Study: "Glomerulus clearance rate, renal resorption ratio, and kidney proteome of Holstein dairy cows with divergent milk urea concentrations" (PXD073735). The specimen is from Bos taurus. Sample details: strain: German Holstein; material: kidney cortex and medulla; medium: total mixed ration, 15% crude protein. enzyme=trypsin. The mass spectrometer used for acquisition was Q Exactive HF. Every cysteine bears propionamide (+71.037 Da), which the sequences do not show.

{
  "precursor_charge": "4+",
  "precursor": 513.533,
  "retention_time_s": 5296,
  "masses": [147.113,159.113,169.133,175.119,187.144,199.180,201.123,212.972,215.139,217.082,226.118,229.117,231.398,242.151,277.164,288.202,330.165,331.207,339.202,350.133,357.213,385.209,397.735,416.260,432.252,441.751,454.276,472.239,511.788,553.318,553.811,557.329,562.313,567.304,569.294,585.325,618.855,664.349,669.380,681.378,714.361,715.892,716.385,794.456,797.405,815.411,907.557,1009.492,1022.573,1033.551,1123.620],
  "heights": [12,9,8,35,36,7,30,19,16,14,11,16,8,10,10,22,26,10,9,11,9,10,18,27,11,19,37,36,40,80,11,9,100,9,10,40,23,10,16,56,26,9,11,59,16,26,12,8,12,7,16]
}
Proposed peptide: DKLDLETLTDILQHQIR (99%)
Molecular formula: C89H151N25O30; Calculated monoisotopic mass: 2050.1059 Da; Intensity explained: 82%; Backbone bonds with an ion: 14 of 16; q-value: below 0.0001; Protein: Arylamine N-acetyltransferase 1 (NAT1, Q1JPA6); Position in protein: 17-33; Observed mass: 2050.103 Da
Ions assigned: 562.313: y9++, 553.318: y4, 794.456: y6, 681.378: y5, 585.325: b5, 511.788: y8++, 454.276: y7++, 187.144: internal TL-CO, 472.239: b4, 175.119: y1, 201.123: internal LD-CO, 416.260: y3, 714.361: b6, 815.411: b7, 330.165: internal LTD, 618.855: y10++, 288.202: y2, 397.735: y6++, 797.405: b7-H2O, 1123.620: y9, 229.117: internal LD, 215.139: internal TL, 669.380: y11++, 217.082: internal TD, 1022.573: y8, 226.118: b2-H2O, 664.349: y5-NH3, 277.164: y4++, 242.151: internal LQ, 357.213: b3, 339.202: b3-H2O, 557.329: a5